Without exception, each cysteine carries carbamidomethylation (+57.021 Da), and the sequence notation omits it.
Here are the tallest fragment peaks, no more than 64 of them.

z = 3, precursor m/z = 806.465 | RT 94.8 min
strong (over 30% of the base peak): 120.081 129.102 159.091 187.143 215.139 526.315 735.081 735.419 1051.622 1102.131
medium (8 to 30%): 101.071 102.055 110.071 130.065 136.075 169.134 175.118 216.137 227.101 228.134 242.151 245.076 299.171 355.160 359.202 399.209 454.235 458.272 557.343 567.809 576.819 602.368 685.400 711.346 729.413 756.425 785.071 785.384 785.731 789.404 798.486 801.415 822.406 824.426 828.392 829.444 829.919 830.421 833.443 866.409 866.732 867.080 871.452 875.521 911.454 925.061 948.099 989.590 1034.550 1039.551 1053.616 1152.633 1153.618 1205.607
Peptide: LTPEQVEQISKLPGVLQVVPSR (0.99)
PTMs: none
Formula: C108H185N29O33
Monoisotopic mass: 2416.3690 Da
Explained intensity: 38%
Bond coverage: 12 of 21
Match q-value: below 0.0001
Residues whose order the peaks leave open: E4-Q5, E7-L12, P13-V15, P20-S21
Explained peaks: 101.071 Imm-Q, 102.055 Imm-E, 175.118 y1, 187.143 a2, 215.139 b2, 355.160 int PEQ, 359.202 y3, 458.272 y4, 526.315 y10²⁺, 557.343 y5, 685.400 y6, 798.486 y7, 875.521 y16²⁺, 925.061 y17²⁺, 1051.622 y10, 1053.616 y19²⁺, 1102.131 y20²⁺, 1152.633 y21²⁺

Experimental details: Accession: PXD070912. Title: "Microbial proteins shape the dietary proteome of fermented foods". Sample details: material: tempeh; extract: SDS lysate, S-Trap tryptic peptides. Digestion enzyme: trypsin. Spectra were acquired by HCD fragmentation; the instrument was Orbitrap Exploris 480.